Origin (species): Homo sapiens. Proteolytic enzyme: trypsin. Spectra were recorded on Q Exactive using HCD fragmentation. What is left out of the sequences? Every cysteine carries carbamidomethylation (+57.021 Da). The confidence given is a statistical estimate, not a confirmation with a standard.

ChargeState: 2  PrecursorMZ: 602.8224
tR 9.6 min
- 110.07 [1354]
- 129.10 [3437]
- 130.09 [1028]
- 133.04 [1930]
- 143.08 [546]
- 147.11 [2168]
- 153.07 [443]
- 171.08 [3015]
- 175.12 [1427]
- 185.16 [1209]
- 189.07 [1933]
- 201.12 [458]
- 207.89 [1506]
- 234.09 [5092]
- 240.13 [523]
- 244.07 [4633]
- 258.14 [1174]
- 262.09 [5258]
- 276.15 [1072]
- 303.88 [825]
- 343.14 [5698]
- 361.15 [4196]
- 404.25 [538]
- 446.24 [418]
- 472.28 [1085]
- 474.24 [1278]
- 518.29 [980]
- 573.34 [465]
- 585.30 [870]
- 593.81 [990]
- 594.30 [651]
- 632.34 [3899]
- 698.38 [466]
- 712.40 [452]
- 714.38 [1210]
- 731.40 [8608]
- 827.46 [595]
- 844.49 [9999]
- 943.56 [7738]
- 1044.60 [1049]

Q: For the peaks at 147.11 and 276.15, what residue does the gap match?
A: Delta = 129.04; match: glutamate (E) (residue mass 129.04).

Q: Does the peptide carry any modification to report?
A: No modification to report.

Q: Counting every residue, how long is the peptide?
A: The peptide has 10 residues.

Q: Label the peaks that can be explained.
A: {"147.11": "y1", "276.15": "y2", "404.25": "y3", "518.29": "y4", "632.34": "y5", "731.40": "y6", "844.49": "y7", "943.56": "y8", "472.28": "y8++", "1044.60": "y9", "262.09": "b2", "361.15": "b3", "474.24": "b4", "129.10": "y1-H2O", "130.09": "y1-NH3", "258.14": "y2-H2O", "714.38": "y6-NH3", "827.46": "y7-NH3", "244.07": "b2-H2O", "343.14": "b3-H2O", "133.04": "a1", "234.09": "a2", "446.24": "a4", "593.81": "parent-H2O++", "594.30": "parent-NH3++", "201.12": "internal TV"}

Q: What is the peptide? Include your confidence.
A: CTVIVNNKEK
Match confidence: 0.99

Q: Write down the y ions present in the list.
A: y1, y2, y3, y4, y5, y6, y7, y8 and y9.

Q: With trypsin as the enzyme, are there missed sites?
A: The peptide has 1, after K8.

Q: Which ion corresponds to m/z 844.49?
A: m/z 844.49 represents y7, namely the last 7 residues (IVNNKEK), charge 1+.

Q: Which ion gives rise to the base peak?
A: The signal at m/z 844.49 is annotated y7: the last 7 residues (IVNNKEK), charge 1+.